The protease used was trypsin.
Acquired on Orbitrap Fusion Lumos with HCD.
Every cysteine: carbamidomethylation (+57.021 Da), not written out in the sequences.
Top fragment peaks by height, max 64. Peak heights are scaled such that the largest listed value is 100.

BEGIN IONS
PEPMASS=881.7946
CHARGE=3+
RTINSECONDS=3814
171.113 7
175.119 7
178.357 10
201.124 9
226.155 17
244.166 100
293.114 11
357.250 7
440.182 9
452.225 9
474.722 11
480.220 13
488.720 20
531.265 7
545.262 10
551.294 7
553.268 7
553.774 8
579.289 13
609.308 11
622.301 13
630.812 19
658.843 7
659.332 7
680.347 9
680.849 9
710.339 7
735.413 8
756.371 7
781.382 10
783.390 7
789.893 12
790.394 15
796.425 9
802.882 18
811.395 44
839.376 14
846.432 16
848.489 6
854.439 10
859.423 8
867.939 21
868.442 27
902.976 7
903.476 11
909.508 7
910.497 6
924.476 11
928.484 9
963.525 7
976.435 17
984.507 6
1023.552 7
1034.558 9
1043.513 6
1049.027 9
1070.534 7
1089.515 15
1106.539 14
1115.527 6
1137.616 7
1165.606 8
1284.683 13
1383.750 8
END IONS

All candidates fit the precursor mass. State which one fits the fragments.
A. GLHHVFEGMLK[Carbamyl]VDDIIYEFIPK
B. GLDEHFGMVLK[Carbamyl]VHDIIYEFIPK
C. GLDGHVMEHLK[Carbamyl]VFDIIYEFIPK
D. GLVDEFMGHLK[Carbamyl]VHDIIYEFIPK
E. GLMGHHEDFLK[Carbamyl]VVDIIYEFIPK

Choice C (GLDGHVMEHLK[Carbamyl]VFDIIYEFIPK).

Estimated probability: 0.90
Assigned peaks:
- b2, 171.11
- y2-H2O, 226.16
- y2, 244.17
- YE internal, 293.11
- y3, 357.25
- YEF internal, 440.18
- a5, 452.23
- b5, 480.22
- b9^2, 488.72
- b10^2, 545.26
- a6, 551.29
- IYEF internal, 553.27
- b6, 579.29
- b11-NH3^2, 622.30
- b11^2, 630.81
- b12^2, 680.35
- b12^2 iso1, 680.85
- y6, 796.43
- b14-NH3^2, 802.88
- b14^2, 811.40
- b8, 839.38
- b15-NH3^2, 859.42
- b15^2, 867.94
- b15^2 iso1, 868.44
- y7, 909.51
- b16^2, 924.48
- b9, 976.44
- b18^2, 1070.53
- b10, 1089.52
- y9, 1137.62
- y10, 1284.68
- y11, 1383.75